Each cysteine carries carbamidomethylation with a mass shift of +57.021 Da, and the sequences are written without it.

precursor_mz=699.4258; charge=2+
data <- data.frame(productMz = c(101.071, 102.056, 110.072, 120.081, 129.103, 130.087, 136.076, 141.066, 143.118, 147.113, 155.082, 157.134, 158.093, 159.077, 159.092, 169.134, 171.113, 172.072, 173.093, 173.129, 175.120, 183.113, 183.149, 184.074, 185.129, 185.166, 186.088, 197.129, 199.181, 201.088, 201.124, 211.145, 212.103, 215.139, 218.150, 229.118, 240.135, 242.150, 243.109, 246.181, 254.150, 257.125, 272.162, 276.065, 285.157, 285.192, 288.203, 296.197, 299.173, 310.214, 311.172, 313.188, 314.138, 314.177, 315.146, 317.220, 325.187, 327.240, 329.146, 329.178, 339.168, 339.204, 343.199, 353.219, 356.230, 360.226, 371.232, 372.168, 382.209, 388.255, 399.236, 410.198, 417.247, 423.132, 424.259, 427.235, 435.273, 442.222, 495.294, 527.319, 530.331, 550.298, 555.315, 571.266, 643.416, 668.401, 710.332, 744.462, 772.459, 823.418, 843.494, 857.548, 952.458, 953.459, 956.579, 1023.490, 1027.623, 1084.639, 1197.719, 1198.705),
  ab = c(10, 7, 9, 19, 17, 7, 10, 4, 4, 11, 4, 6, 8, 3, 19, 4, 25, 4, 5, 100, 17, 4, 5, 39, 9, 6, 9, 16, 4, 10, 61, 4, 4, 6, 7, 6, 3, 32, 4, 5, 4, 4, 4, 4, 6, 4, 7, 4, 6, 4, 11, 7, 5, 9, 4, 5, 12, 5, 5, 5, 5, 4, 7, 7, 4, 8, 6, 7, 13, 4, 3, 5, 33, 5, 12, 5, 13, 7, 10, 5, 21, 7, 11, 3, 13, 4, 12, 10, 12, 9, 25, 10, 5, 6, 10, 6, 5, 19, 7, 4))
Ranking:
1) TVIGALAEIIGNVK (prob. 0.99)
Elemental formula: C63H112N16O19; Monoisotopic mass: 1396.8290 Da; Matched intensity: 45%; Protein's organism: Neurospora crassa; Order not fixed by the main ion series: T1-V2
Peak annotations: E immonium 102.056, y1-H2O 129.103, y1-NH3 130.087, y1 147.113, a2 173.129, b2-H2O 183.113, b2 201.124, int IGA 242.150, y2 246.181, int IGN 285.157, b3-H2O 296.197, int GALA 313.188, y3-NH3 343.199, b4-H2O 353.219, y3 360.226, b4 371.232, y4-H2O 399.236, y4 417.247, b5-H2O 424.259, y5 530.331, y6 643.416, y7 772.459, y8 843.494, y9 956.579, y10 1027.623, y11 1084.639, y12 1197.719

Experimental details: The sample originates from Neurospora crassa. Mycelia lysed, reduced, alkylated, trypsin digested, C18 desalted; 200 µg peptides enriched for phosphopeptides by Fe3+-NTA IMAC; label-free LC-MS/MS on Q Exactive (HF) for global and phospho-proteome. Protein cleavage by trypsin.